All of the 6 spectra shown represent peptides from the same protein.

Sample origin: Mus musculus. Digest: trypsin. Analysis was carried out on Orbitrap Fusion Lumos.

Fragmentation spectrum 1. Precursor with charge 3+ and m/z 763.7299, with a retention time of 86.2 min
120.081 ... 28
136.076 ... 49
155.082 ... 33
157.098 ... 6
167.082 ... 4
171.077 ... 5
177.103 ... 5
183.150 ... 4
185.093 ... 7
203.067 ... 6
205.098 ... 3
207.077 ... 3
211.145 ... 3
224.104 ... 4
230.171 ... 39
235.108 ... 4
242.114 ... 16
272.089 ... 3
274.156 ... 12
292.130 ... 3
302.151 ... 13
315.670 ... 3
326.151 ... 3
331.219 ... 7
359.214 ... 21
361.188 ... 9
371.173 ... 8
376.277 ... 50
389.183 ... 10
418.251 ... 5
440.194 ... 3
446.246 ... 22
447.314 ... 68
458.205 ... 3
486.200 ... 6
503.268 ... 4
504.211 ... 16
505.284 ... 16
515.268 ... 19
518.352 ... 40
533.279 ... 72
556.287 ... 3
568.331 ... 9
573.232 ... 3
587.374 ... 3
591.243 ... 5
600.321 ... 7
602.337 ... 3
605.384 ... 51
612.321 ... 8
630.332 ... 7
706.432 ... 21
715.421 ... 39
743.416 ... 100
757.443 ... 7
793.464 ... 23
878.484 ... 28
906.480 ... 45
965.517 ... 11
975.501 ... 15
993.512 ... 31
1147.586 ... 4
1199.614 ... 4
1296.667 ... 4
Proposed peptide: [TMT6plex]-ESSPLYSPGFSDSTSAAK[TMT6plex]
Match confidence: confident
Assignments:
- 743.416: b5
- 533.279: b3
- 447.314: y2
- 605.384: y4
- 376.277: y1
- 136.076: imm. Y
- 906.480: b6
- 518.352: y3
- 230.171: whole tag
- 715.421: a5
- 155.082: internal PG
- 993.512: b7
- 878.484: a6
- 120.081: imm. F
- 793.464: y6
- 446.246: b2
- 359.214: b1
- 706.432: y5
- 515.268: b3-H2O
- 504.211: internal PGFSD
- 505.284: a3
- 242.114: internal SPG
- 975.501: b7-H2O
- 302.151: internal PGF
- 965.517: a7
- 389.183: internal SPGF
- 612.321: b4-H2O
- 630.332: b4
- 185.093: internal SP
- 331.219: a1
- 157.098: internal SP-CO
- 203.067: internal SD
- 177.103: internal GF-CO
- 591.243: internal PGFSDS
- 418.251: a2
- 1147.586: b9
- 235.108: internal FS
- 224.104: internal SPG-H2O
- 1296.667: y11
- 183.150: internal PL-CO
- 1199.614: y10
- 167.082: internal SP-H2O
- 211.145: internal PL
- 587.374: y4-H2O
- 292.130: internal GFS
- 205.098: internal GF
- 602.337: a4

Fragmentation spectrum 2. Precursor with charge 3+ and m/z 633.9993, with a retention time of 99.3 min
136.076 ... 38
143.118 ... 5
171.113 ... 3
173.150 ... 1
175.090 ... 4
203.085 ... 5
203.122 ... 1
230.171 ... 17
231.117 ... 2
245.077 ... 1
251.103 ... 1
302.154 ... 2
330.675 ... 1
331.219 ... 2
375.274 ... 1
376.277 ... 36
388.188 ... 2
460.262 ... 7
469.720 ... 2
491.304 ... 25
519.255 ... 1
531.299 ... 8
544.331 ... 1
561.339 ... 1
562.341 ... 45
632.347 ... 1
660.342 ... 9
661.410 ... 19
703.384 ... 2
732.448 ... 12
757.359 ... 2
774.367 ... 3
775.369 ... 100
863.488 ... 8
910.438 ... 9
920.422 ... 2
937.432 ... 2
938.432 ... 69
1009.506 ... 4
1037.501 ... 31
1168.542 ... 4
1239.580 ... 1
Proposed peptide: [TMT6plex]-TEAEDYVMAVADK[TMT6plex]
Match confidence: confident
Assignments:
- 775.369: b5
- 938.432: b6
- 562.341: y3
- 136.076: imm. Y
- 376.277: y1
- 1037.501: b7
- 491.304: y2
- 661.410: y4
- 230.171: whole tag
- 732.448: y5
- 660.342: b4
- 910.438: a6
- 863.488: y6
- 531.299: b3
- 460.262: b2
- 143.118: internal AV-CO
- 203.085: internal MA
- 1009.506: a7
- 1168.542: b8
- 175.090: internal MA-CO
- 171.113: internal AV
- 757.359: b5-H2O
- 331.219: b1
- 302.154: internal VMA
- 231.117: internal VM
- 920.422: b6-H2O
- 203.122: internal VM-CO
- 1239.580: b9
- 632.347: a4
- 245.077: internal ED
- 544.331: y3-H2O

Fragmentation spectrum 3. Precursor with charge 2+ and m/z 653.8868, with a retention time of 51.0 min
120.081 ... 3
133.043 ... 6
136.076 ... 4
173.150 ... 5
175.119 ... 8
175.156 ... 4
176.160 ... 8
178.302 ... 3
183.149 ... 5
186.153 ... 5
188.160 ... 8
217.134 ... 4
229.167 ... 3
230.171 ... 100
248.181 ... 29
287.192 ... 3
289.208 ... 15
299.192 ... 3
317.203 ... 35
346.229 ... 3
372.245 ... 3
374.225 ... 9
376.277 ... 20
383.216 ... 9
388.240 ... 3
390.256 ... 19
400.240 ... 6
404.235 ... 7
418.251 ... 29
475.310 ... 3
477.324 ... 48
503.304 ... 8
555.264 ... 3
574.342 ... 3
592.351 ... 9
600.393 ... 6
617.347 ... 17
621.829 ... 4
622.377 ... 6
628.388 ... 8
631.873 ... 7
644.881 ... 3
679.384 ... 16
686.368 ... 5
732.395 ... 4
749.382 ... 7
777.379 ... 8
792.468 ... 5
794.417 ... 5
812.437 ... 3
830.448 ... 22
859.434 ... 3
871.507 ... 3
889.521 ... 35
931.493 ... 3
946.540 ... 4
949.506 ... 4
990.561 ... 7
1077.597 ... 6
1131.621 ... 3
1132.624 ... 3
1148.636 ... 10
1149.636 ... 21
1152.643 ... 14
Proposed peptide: [TMT6plex]-STPLSDTK[TMT6plex]
Match confidence: confident
Assignments:
- 230.171: whole tag
- 477.324: y2
- 889.521: y6
- 317.203: b1
- 418.251: b2
- 830.448: b6
- 376.277: y1
- 390.256: a2
- 679.384: y4
- 289.208: a1
- 592.351: y3
- 628.388: b4
- 990.561: y7
- 400.240: b2-H2O
- 600.393: a4
- 792.468: y5
- 931.493: b7
- 644.881: precursor-H2O++
- 871.507: y6-H2O
- 574.342: y3-H2O
- 812.437: b6-H2O

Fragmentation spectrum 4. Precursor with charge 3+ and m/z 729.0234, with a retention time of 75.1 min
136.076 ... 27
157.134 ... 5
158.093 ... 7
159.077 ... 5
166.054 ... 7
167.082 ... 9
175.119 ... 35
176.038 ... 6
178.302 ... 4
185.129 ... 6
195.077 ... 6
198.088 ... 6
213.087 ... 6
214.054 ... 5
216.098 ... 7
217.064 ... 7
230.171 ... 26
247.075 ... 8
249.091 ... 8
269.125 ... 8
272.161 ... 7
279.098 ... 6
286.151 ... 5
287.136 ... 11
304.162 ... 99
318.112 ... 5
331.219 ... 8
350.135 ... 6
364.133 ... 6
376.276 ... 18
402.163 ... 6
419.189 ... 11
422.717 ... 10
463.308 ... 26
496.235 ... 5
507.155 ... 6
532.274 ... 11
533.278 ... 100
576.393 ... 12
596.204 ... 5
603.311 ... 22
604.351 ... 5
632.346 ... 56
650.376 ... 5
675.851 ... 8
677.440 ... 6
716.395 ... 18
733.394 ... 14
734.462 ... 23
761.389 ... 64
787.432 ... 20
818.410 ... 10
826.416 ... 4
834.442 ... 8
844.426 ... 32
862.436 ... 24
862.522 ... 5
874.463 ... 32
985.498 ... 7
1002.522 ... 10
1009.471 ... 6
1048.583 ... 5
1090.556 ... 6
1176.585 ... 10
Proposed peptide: [TMT6plex]-TSDVETM[Oxidation]SSQSALALDER
Match confidence: confident
Assignments:
- 533.278: b3
- 304.162: y2
- 761.389: b5
- 632.346: b4
- 175.119: y1
- 874.463: y8
- 844.426: b6-H2O
- 230.171: whole tag
- 862.436: b6
- 603.311: y5
- 787.432: y7
- 716.395: y6
- 733.394: a5
- 287.136: y2-NH3
- 419.189: y3
- 532.274: y4
- 1002.522: y9
- 1176.585: y11
- 331.219: b1
- 834.442: a6
- 249.091: internal TM[Oxidation]
- 985.498: y9-NH3
- 158.093: y1-NH3
- 216.098: internal SQ
- 272.161: internal SAL
- 185.129: internal AL
- 1009.471: b7
- 198.088: internal SQ-H2O
- 402.163: y3-NH3
- 157.134: internal AL-CO
- 604.351: a4
- 286.151: y2-H2O
- 159.077: internal SA

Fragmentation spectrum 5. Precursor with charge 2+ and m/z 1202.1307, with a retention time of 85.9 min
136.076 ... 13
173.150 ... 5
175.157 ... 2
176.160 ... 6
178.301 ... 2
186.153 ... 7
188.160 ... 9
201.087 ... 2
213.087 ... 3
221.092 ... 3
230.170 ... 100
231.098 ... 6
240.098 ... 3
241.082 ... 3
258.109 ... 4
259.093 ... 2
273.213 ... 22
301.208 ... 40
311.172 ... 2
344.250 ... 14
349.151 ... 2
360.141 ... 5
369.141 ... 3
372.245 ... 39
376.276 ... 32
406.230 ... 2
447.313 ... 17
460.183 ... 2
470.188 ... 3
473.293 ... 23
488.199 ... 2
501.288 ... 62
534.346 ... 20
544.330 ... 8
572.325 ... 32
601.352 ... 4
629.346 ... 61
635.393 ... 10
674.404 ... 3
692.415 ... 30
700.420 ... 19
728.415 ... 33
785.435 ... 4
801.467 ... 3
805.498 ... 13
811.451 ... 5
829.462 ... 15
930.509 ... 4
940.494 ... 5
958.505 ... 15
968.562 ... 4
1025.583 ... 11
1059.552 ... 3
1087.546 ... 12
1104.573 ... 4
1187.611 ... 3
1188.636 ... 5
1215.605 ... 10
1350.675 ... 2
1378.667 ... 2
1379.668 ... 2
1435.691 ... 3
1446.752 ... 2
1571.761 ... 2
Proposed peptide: [TMT6plex]-AAEAGVTEEQYGYLGTSAK[TMT6plex]
Match confidence: confident
Assignments:
- 230.170: whole tag
- 501.288: b3
- 629.346: b5
- 301.208: b1
- 372.245: b2
- 728.415: b6
- 376.276: y1
- 572.325: b4
- 692.415: y5
- 473.293: a3
- 273.213: a1
- 534.346: y3
- 700.420: a6
- 447.313: y2
- 958.505: b8
- 829.462: b7
- 344.250: a2
- 136.076: imm. Y
- 805.498: y6
- 1087.546: b9
- 1025.583: y8
- 635.393: y4
- 1215.605: b10
- 544.330: a4
- 231.098: internal TE
- 360.141: internal TEE
- 811.451: b7-H2O
- 940.494: b8-H2O
- 601.352: a5
- 968.562: y7
- 258.109: internal EQ
- 930.509: a8
- 241.082: internal EE-H2O
- 1059.552: a9
- 1187.611: a10
- 240.098: internal EQ-H2O
- 1435.691: b12
- 213.087: internal TE-H2O
- 674.404: y5-H2O
- 221.092: internal YG
- 801.467: a7
- 488.199: internal TEEQ
- 201.087: internal AE
- 1379.668: b11 iso1
- 1378.667: b11
- 1350.675: a11
- 259.093: internal EE
- 349.151: internal QYG

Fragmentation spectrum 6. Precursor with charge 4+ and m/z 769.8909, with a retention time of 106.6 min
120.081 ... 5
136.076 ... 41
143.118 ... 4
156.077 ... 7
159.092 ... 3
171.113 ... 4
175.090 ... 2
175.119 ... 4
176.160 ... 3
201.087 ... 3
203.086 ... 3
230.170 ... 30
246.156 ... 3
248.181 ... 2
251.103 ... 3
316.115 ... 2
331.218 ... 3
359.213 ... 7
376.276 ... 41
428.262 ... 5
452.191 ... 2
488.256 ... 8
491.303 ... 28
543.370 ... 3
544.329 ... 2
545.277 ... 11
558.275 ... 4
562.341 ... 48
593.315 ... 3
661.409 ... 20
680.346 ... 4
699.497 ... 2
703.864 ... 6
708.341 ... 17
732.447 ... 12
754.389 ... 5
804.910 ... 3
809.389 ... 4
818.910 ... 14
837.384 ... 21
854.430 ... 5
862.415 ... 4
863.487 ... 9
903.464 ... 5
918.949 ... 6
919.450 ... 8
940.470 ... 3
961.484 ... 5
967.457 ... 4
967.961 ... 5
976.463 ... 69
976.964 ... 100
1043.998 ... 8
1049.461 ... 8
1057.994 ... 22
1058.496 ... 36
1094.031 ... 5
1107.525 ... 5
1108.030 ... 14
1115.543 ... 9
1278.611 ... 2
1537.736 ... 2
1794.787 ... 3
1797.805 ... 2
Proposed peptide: [TMT6plex]-EEGYEPDK[TMT6plex]TEAEDYVMAVADK[TMT6plex]
Match confidence: confident
Assignments:
- 976.964: b13++ iso1
- 976.463: b13++
- 562.341: y3
- 376.276: y1
- 136.076: imm. Y
- 1058.496: b14++ iso1
- 230.170: whole tag
- 491.303: y2
- 1057.994: b14++
- 837.384: b5
- 661.409: y4
- 708.341: b4
- 818.910: b10++
- 732.447: y5
- 545.277: b3
- 863.487: y6
- 488.256: b2
- 1049.461: b7
- 919.450: b12++ iso1
- 359.213: b1
- 703.864: b8++
- 918.949: b12++
- 967.961: b13-H2O++ iso1
- 854.430: b11++
- 754.389: b9++
- 1107.525: b15++
- 809.389: a5
- 143.118: internal AV-CO
- 680.346: a4
- 171.113: internal AV
- 967.457: b13-H2O++
- 246.156: y2++
- 203.086: internal MA
- 201.087: internal EA
- 331.218: a1
- 175.090: internal MA-CO
- 316.115: internal AED
- 544.329: y3-H2O

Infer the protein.
Microtubule-associated protein 1B (Map1b, P14873).